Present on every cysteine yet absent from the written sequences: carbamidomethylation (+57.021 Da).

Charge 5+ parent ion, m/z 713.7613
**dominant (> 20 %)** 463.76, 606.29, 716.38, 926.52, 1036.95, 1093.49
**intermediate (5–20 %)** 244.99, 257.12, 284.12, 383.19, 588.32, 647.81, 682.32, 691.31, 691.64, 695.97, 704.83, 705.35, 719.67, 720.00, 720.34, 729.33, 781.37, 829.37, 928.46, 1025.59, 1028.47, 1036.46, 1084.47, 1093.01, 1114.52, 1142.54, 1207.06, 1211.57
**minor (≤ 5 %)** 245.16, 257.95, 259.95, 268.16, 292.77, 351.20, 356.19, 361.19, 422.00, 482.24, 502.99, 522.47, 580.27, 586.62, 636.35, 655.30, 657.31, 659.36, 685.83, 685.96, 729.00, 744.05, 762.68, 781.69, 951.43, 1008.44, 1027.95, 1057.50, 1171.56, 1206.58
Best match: GKGGSMHMYSVKNNFFGGN[+0.9840]GIVGAQVPIGAGLGWR (confidence 50%); else GKGGSMHMYSVKNN[+0.9840]FFGGNGIVGAQVPIGAGLGWR (confidence 15%); else GKGGSMHMYSVKN[+0.9840]NFFGGNGIVGAQVPIGAGLGWR (confidence 15%)
The doubt is over which residue is modified.
Identified fragments (top candidate): 257.12 [GAQ internal], 268.16 [PIG internal], 356.19 [VGAQ internal], 361.19 [y2], 463.76 [y9^2], 588.32 [y5], 655.30 [b7], 659.36 [y6], 691.31 [b20^3], 716.38 [y7], 729.00 [b21^3], 729.33 [b21^3 iso1], 926.52 [y9], 1025.59 [y10], 1027.95 [b20-17^2], 1036.46 [b20^2], 1093.01 [b21^2], 1142.54 [b22^2], 1206.58 [b24^2]

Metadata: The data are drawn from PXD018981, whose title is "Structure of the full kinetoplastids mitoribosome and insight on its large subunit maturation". Organisms in this study: Leishmania tarentolae and Trypanosoma cruzi cruzi. Proteins were cut into peptides with trypsin. Instrument of acquisition: Q Exactive.